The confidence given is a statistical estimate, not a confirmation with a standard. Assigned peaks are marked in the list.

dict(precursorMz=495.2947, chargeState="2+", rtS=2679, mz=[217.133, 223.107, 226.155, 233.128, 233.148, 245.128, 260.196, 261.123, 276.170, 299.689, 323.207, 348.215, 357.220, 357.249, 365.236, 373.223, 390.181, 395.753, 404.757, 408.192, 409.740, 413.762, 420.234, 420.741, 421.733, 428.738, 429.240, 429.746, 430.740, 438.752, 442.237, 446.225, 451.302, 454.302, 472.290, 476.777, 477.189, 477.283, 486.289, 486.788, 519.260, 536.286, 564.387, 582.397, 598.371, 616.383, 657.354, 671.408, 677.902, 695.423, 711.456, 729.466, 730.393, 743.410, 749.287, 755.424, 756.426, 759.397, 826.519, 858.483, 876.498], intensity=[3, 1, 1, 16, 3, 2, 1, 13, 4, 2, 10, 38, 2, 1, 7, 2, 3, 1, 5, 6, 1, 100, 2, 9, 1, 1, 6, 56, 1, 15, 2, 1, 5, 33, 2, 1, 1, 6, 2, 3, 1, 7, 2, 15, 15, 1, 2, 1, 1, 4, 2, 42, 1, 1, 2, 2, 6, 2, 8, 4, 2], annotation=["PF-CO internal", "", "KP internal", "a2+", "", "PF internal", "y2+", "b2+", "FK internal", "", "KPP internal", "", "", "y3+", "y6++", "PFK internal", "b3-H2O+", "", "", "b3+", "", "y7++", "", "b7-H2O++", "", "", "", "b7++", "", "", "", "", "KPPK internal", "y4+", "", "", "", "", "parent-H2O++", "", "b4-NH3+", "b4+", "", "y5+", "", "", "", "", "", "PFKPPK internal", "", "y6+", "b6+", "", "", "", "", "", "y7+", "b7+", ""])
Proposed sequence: YPFKPPKI
Assignment confidence: 99%
Lower-ranked matches: n/a
Mods: none
Elemental formula: C51H76N10O10
Theoretical neutral mass: 988.5746 Da
Error: +0.3 ppm
Share of listed intensity explained: 72%
Bonds covered: 7 of 7
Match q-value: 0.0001
Order not fixed by the main ion series: none

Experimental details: Species sampled: Homo sapiens. Conditions of this sample: extract: HLA ligand immunoaffinity purification; method: Orbitrap Fusion Lumos DDA. The analysis was done without digesting the sample with a protease. These are CID spectra.